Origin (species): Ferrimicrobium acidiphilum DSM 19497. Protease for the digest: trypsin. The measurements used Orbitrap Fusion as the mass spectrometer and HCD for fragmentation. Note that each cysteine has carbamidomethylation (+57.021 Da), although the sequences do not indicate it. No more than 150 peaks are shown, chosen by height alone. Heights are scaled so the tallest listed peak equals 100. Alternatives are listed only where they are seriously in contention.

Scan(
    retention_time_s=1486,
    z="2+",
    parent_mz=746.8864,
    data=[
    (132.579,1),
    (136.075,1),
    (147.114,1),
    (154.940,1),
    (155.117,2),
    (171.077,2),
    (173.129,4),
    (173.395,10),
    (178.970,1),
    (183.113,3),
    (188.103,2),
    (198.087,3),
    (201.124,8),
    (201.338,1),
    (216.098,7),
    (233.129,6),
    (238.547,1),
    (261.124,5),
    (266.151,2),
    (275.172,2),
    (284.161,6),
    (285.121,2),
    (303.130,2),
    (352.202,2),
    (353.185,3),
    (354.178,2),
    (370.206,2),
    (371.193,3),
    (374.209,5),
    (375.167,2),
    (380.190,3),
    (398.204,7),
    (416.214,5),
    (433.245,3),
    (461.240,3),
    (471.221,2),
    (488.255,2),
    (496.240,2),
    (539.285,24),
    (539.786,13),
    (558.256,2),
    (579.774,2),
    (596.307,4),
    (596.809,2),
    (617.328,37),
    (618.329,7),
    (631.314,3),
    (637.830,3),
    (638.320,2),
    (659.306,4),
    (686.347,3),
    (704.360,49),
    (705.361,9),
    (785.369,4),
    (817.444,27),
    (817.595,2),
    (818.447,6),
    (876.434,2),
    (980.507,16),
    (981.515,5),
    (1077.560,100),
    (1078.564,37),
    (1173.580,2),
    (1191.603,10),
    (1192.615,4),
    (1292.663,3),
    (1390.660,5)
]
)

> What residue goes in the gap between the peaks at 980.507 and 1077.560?
Subtraction gives 97.053, which matches the residue mass of proline (P) (97.053).

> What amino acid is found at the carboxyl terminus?
K, lysine.

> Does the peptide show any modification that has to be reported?
The answer is no.

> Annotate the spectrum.
136.08 -> imm Y, 147.11 -> y1, 173.13 -> a2, 183.11 -> b2-18, 188.10 -> TN-28 internal, 198.09 -> TN-18 internal, 201.12 -> b2, 216.10 -> TN internal, 233.13 -> PY-28 internal, 261.12 -> PY internal, 275.17 -> y2, 284.16 -> b3-18, 285.12 -> STN-18 internal, 303.13 -> STN internal, 374.21 -> PYL internal, 375.17 -> NPY internal, 398.20 -> b4-18, 416.21 -> b4, 433.25 -> y4, 461.24 -> PYLS internal, 471.22 -> PSSAQ internal, 488.26 -> NPYL internal, 496.24 -> b5-17, 539.29 -> y10(2+), 539.79 -> y10(2+) iso1, 596.31 -> y11(2+), 596.81 -> y11(2+) iso1, 617.33 -> y6, 618.33 -> y6 iso1, 637.83 -> y12-18(2+), 638.32 -> y12-17(2+), 659.31 -> b6-17, 686.35 -> y7-18, 704.36 -> y7, 705.36 -> y7 iso1, 817.44 -> y8, 818.45 -> y8 iso1, 980.51 -> y9, 981.52 -> y9 iso1, 1077.56 -> y10, 1078.56 -> y10 iso1, 1191.60 -> y11, 1192.62 -> y11 iso1, 1292.66 -> y12

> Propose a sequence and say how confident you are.
LSTNPYLSPSSAQK [very strong, 99%]

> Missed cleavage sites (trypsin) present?
It has none.

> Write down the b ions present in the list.
b2 and b4.